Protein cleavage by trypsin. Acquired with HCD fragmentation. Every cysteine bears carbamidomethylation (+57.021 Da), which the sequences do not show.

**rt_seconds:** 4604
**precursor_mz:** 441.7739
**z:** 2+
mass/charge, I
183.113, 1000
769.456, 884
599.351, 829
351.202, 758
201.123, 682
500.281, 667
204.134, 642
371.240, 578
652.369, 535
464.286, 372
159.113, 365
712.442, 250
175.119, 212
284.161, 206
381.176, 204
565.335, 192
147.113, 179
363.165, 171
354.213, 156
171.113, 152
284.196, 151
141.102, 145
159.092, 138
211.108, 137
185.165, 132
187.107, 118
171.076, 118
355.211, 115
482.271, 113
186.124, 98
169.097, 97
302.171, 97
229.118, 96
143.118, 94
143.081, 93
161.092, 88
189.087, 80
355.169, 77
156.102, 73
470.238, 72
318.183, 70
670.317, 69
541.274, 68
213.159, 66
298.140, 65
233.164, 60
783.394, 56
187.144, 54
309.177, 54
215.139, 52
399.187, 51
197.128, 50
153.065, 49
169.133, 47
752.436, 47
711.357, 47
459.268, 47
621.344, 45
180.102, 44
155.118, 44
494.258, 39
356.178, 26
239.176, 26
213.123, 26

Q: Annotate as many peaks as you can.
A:
  175.119 y1
  371.240 y3
  500.281 y4
  599.351 y5
  769.456 y7
  171.113 b2
  284.196 b3
  354.213 y3-NH3
  482.271 y4-H2O
  752.436 y7-NH3
  143.118 a2

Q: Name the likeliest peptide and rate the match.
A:
1. LGLVEPVR (confidence 0.99)
Probable second peptide in the scan: SVPAWLEADHAK/3 at m/z 441.90, with y1 147.113, b2 187.107, b3 284.161, y3 355.211, y4 470.238, b5 541.274, y6 670.317, y7 783.394